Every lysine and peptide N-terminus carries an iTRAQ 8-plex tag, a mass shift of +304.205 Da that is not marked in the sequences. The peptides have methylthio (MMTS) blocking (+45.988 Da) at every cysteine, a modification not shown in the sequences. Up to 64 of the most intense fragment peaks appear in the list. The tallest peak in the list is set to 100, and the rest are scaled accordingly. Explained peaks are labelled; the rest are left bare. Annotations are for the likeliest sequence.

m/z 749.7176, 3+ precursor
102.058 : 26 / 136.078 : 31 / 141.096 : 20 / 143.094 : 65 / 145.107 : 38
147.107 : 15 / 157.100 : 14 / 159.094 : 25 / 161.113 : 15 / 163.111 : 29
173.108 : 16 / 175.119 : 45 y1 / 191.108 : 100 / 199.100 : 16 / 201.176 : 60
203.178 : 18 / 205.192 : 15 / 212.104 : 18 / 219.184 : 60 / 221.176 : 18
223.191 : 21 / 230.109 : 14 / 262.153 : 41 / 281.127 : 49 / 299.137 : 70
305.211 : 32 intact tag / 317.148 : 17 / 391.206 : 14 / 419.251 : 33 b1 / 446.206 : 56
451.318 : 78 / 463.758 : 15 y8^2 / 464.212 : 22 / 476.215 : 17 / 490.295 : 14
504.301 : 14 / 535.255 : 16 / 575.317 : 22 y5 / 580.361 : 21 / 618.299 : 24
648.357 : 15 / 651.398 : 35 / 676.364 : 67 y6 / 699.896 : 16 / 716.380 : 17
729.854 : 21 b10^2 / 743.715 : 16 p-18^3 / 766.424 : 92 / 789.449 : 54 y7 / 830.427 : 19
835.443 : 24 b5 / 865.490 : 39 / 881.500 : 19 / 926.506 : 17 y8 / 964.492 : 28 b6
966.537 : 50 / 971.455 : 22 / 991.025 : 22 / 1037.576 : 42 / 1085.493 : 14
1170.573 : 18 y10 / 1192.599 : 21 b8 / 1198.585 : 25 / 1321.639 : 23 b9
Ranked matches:
1) NLSTDEIDEHLTAISER, 99%
PTMs: only the fixed ones
Elemental formula: C87[13C]7H155N26[15N]O36
Theoretical neutral mass: 2246.1333 Da
Mass error: -1.0 ppm
Explained intensity: 22%
Bonds covered: 10 of 16
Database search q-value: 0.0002
Neutral mass: 2246.131 Da
Order not shown by the fragments: L2-D5, A13-E16

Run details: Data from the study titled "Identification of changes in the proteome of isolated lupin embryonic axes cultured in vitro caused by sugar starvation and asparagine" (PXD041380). Species in the dataset: Lupinus albus and Lupinus mutabilis. Sample details: material: embryonic axes; time: 96 h in vitro culture; medium: Heller medium. Enzyme used for proteolysis: trypsin. The peptides were measured on Q Exactive.